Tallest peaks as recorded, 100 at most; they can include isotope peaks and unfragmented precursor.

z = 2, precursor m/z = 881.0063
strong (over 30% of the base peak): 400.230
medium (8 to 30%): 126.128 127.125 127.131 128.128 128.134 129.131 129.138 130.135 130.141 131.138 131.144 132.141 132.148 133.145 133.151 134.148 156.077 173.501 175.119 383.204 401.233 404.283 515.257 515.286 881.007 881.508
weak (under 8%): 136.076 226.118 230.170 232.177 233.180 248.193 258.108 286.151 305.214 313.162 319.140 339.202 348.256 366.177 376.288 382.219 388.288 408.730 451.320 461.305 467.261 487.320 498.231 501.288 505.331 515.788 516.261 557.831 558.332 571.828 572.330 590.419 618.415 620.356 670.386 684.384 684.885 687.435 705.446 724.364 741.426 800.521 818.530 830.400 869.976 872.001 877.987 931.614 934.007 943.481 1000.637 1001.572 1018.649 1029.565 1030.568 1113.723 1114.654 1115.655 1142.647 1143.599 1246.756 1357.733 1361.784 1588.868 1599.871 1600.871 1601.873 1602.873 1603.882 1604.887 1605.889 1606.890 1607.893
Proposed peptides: {"[TMTpro]-VTISLLSLDDPQR": "99%"}
PTMs: a TMTpro tag on the N-terminus; Monoisotopic mass: 1760.0005 Da; Bonds covered: 10 of 12; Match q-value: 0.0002; Protein: Inter alpha-trypsin inhibitor, heavy chain 4 (Itih4, F7EYF5); Protein positions: 852-864; Species: Rattus norvegicus; Residues whose order the peaks leave open: L8-D9, P11-Q12
Fragment matches: y3 400.230, reporter ion 132.148, reporter ion 133.151, parent^2+ 881.007, reporter ion 127.131, reporter ion 129.138, reporter ion 128.134, reporter ion 132.141, reporter ion 127.125, reporter ion 128.128, reporter ion 131.144, reporter ion 129.131, y1 175.119, reporter ion 126.128, b1 404.283, reporter ion 130.141, y4 515.257, reporter ion 130.135, reporter ion 131.138, reporter ion 133.145, reporter ion 134.148, parent^2+ iso1 881.508, y3-NH3 383.204, y3 iso1 401.233, intact tag 305.214, b2 505.331, a1 376.288, int PQ 226.118, b4 705.446, b3 618.415, b10 1361.784, b5 818.530, y12 1357.733, b5-H2O 800.521, b6 931.614, y3-H2O 382.219, y7 830.400, y2-NH3 286.151, y10 1143.599, b9 1246.756, b7 1018.649, b4-H2O 687.435, b2-H2O 487.320, y4-NH3 498.231, y4 iso1 516.261, a3 590.419, y8 943.481, b7-H2O 1000.637, parent-H2O^2+ 872.001, b8-H2O 1113.723

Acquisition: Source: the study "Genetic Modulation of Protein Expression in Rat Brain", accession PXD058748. The sample originates from Rattus norvegicus. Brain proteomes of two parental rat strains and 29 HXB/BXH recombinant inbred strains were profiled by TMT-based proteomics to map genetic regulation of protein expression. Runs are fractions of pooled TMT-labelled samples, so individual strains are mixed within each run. The proteins underwent trypsin digestion. The instrument in this experiment was Orbitrap Fusion; ions were fragmented by HCD.